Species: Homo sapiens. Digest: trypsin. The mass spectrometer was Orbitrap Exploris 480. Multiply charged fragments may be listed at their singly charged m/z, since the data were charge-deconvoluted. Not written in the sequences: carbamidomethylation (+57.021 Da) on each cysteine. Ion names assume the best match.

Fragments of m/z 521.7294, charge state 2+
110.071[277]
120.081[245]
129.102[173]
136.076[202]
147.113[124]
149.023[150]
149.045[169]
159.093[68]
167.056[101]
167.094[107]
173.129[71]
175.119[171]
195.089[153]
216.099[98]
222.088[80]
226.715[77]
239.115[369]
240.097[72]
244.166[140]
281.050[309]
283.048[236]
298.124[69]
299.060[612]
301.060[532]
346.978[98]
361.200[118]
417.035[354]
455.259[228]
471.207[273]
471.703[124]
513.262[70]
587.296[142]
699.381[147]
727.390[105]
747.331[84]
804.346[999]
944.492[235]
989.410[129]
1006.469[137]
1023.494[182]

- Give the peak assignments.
  804.346 -> y6; 239.115 -> b2; 110.071 -> immonium H; 471.207 -> y7 2+; 175.119 -> y1; 587.296 -> y4; 361.200 -> y2; 747.331 -> y5; 159.093 -> immonium W

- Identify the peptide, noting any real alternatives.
  THGCPEWR (0.99)